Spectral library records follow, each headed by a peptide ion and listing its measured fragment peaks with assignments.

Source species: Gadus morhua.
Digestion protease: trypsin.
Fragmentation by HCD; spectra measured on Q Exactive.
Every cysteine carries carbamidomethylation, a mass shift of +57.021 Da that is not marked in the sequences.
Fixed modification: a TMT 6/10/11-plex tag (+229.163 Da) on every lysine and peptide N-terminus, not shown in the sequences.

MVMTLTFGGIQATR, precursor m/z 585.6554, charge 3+
mz 120.08 abund 70 <imm. F>
mz 125.22 abund 3
mz 125.24 abund 4
mz 125.28 abund 4
mz 125.30 abund 3
mz 143.12 abund 5
mz 158.09 abund 5 <y1-NH3>
mz 175.12 abund 17 <y1>
mz 177.10 abund 3 <internal-FG-CO>
mz 187.14 abund 5 <internal-TL-CO>
mz 197.13 abund 4 <internal-TL-H2O>
mz 205.10 abund 4 <internal-FG>
mz 215.14 abund 4 <internal-TL>
mz 221.13 abund 17 <internal-TF-CO>
mz 228.13 abund 4 <internal-GGI>
mz 230.17 abund 13 <whole tag>
mz 242.15 abund 3 <internal-IQ>
mz 249.12 abund 3 <internal-TF>
mz 259.14 abund 6 <y2-NH3>
mz 262.12 abund 6 <internal-FGG>
mz 276.17 abund 7 <y2>
mz 298.18 abund 5
mz 299.17 abund 4 <internal-GIQ>
mz 330.18 abund 3 <y3-NH3>
mz 333.22 abund 5 <a1>
mz 337.68 abund 4
mz 346.69 abund 3
mz 347.20 abund 12 <y3>
mz 356.19 abund 3 <internal-GGIQ>
mz 361.21 abund 25 <b1>
mz 380.23 abund 3
mz 427.23 abund 3
mz 432.28 abund 7 <a2>
mz 444.75 abund 3
mz 453.75 abund 3
mz 457.25 abund 4 <y4-H2O>
mz 458.24 abund 6 <y4-NH3>
mz 460.28 abund 46 <b2>
mz 475.26 abund 24 <y4>
mz 501.05 abund 3
mz 504.28 abund 5
mz 563.32 abund 4 <a3>
mz 588.35 abund 7 <y5>
mz 591.32 abund 59 <b3>
mz 645.37 abund 29 <y6>
mz 648.34 abund 11 <y12^2>
mz 664.37 abund 10 <a4>
mz 674.36 abund 34 <b4-H2O>
mz 685.36 abund 4 <y7-NH3>
mz 692.37 abund 79 <b4>
mz 694.36 abund 6
mz 702.39 abund 100 <y7>
mz 724.42 abund 3
mz 777.46 abund 5 <a5>
mz 787.44 abund 9 <b5-H2O>
mz 805.45 abund 22 <b5>
mz 849.46 abund 43 <y8>
mz 862.47 abund 5
mz 888.49 abund 26 <b6-H2O>
mz 906.50 abund 12 <b6>
mz 950.51 abund 22 <y9>
mz 1013.54 abund 3
mz 1014.54 abund 5
mz 1016.55 abund 4
Confidence: confident, 99%

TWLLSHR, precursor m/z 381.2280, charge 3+
mz 110.07 abund 22 <imm. H>
mz 112.09 abund 4 <imm. R-NH3>
mz 120.08 abund 5
mz 125.23 abund 5
mz 125.24 abund 4
mz 125.25 abund 7
mz 125.26 abund 8
mz 125.28 abund 4
mz 125.29 abund 11
mz 125.30 abund 3
mz 125.31 abund 9
mz 156.59 abund 4 <y2^2>
mz 158.09 abund 11 <y1-NH3>
mz 159.09 abund 12 <imm. W>
mz 168.08 abund 4
mz 173.15 abund 4
mz 175.12 abund 64 <y1>
mz 197.10 abund 4 <internal-SH-CO>
mz 198.13 abund 9
mz 200.11 abund 5 <y3^2>
mz 208.07 abund 4
mz 223.14 abund 5
mz 225.10 abund 22 <internal-SH>
mz 230.17 abund 17 <whole tag>
mz 236.15 abund 4
mz 245.16 abund 38
mz 248.18 abund 11
mz 252.15 abund 4
mz 278.13 abund 4
mz 287.19 abund 10
mz 293.18 abund 3
mz 295.15 abund 10 <y2-NH3>
mz 303.22 abund 13 <a1>
mz 312.18 abund 17 <y2>
mz 313.21 abund 9
mz 331.22 abund 65 <b1>
mz 348.25 abund 8
mz 377.24 abund 6
mz 387.27 abund 3
mz 388.24 abund 8
mz 399.21 abund 96 <y3>
mz 405.27 abund 7
mz 431.28 abund 4
mz 445.28 abund 4
mz 473.27 abund 7
mz 473.33 abund 6
mz 476.31 abund 10
mz 489.30 abund 27 <a2>
mz 494.28 abund 6 <y4-H2O>
mz 495.27 abund 6 <y4-NH3>
mz 499.29 abund 13 <b2-H2O>
mz 500.95 abund 4
mz 501.10 abund 7
mz 501.32 abund 8
mz 512.30 abund 66 <y4>
mz 516.30 abund 5
mz 517.30 abund 100 <b2>
mz 602.39 abund 14 <a3>
mz 605.38 abund 3
mz 606.38 abund 4
mz 608.39 abund 4
mz 609.38 abund 4
mz 625.38 abund 6 <y5>
mz 630.38 abund 38 <b3>
Confidence: confident, 99%

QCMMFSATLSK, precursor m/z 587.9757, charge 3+
mz 110.07 abund 15
mz 120.08 abund 68 <imm. F>
mz 125.22 abund 5
mz 125.23 abund 4
mz 125.24 abund 9
mz 125.25 abund 4
mz 125.26 abund 3
mz 125.28 abund 10
mz 125.29 abund 5
mz 125.29 abund 4
mz 136.08 abund 6
mz 159.09 abund 5
mz 173.09 abund 3 <internal-AT>
mz 175.12 abund 4
mz 176.16 abund 3
mz 187.14 abund 11
mz 188.16 abund 3
mz 197.54 abund 5
mz 197.56 abund 5
mz 217.10 abund 7 <internal-FS-H2O>
mz 230.17 abund 43 <whole tag>
mz 235.11 abund 4 <internal-FS>
mz 242.11 abund 9
mz 248.18 abund 48
mz 259.63 abund 6
mz 325.15 abund 4
mz 343.25 abund 4
mz 348.14 abund 4
mz 351.24 abund 3
mz 352.25 abund 4
mz 358.23 abund 10 <b1>
mz 375.25 abund 5
mz 376.28 abund 55 <y1>
mz 427.25 abund 4
mz 457.79 abund 4
mz 463.31 abund 100 <y2>
mz 473.33 abund 4
mz 490.26 abund 3 <a2>
mz 491.28 abund 5
mz 500.88 abund 3
mz 501.03 abund 6
mz 518.26 abund 44 <b2>
mz 558.29 abund 3
mz 562.35 abund 3
mz 569.32 abund 4
mz 576.39 abund 30 <y3>
mz 621.30 abund 11 <a3>
mz 625.86 abund 4
mz 649.30 abund 57 <b3>
mz 677.44 abund 21 <y4>
mz 701.42 abund 6
mz 744.42 abund 3
mz 748.48 abund 7 <y5>
mz 752.35 abund 9 <a4>
mz 780.34 abund 60 <b4>
mz 817.50 abund 4 <y6-H2O>
mz 835.51 abund 6 <y6>
mz 899.41 abund 7 <a5>
mz 927.41 abund 16 <b5>
mz 996.43 abund 10 <b6-H2O>
mz 1014.44 abund 7 <b6>
mz 1015.44 abund 7 <b6 isotope>
mz 1085.48 abund 4 <b7>
mz 1168.51 abund 7 <b8-H2O>
Confidence: confident, 99%

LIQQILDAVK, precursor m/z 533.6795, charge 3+
mz 110.07 abund 9
mz 120.07 abund 21
mz 120.08 abund 33
mz 125.22 abund 7
mz 125.24 abund 15
mz 125.26 abund 5
mz 125.28 abund 7
mz 125.28 abund 6
mz 125.30 abund 8
mz 143.12 abund 7
mz 173.09 abund 7
mz 184.07 abund 13
mz 191.10 abund 6
mz 197.13 abund 6
mz 198.12 abund 5
mz 200.10 abund 4
mz 205.10 abund 4
mz 221.13 abund 8
mz 228.13 abund 5
mz 229.12 abund 7 <internal-LD>
mz 230.17 abund 41 <whole tag>
mz 240.10 abund 6
mz 242.15 abund 6 <internal-IQ>
mz 248.18 abund 15
mz 262.12 abund 8
mz 284.12 abund 9
mz 292.70 abund 17
mz 301.15 abund 6
mz 301.22 abund 5
mz 315.26 abund 5 <a1>
mz 343.25 abund 23 <b1>
mz 347.21 abund 6
mz 356.73 abund 5
mz 361.21 abund 18
mz 376.28 abund 68 <y1>
mz 432.28 abund 5
mz 456.34 abund 51 <b2>
mz 460.28 abund 33
mz 473.36 abund 9
mz 475.34 abund 37 <y2>
mz 501.06 abund 5
mz 504.28 abund 10
mz 546.38 abund 40 <y3>
mz 546.79 abund 5
mz 556.40 abund 4 <a3>
mz 575.30 abund 4
mz 584.40 abund 67 <b3>
mz 591.32 abund 34
mz 601.42 abund 11
mz 648.34 abund 6
mz 661.41 abund 47 <y4>
mz 664.37 abund 6
mz 674.36 abund 24
mz 684.46 abund 14 <a4>
mz 692.37 abund 45
mz 712.46 abund 100 <b4>
mz 774.49 abund 29 <y5>
mz 787.44 abund 7
mz 797.54 abund 4 <a5>
mz 805.45 abund 15
mz 825.54 abund 21 <b5>
mz 888.49 abund 11
mz 906.50 abund 12
mz 1167.61 abund 6
Confidence: confident, 99%